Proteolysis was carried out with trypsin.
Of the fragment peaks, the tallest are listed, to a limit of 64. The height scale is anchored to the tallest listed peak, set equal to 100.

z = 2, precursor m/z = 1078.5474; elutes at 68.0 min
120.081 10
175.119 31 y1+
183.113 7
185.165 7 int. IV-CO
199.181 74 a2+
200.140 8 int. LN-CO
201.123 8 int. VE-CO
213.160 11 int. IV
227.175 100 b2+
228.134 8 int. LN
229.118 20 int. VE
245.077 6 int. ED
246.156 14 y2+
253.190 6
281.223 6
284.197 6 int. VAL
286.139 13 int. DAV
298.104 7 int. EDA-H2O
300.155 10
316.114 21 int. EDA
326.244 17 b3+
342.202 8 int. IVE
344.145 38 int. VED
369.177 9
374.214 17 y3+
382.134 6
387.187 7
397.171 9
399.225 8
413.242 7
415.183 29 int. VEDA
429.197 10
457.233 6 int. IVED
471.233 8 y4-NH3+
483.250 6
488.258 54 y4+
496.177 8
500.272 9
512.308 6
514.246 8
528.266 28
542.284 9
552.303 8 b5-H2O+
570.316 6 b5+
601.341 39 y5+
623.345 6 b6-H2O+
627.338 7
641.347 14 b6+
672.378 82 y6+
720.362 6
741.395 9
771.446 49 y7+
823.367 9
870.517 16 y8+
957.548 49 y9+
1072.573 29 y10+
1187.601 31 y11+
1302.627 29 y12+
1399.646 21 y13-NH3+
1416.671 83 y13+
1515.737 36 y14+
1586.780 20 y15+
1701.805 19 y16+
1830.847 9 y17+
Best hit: LIVEDAVNDDDSVVALNQAR
Probability: 99%
PTMs: none
Calculated mass: 2155.0757 Da
Bond coverage: 18 of 19
Protein: Cell division cycle protein 48 (PTSG_01991, F2TZJ8)
Taxon: Salpingoeca rosetta
Precursor neutral mass: 2155.080 Da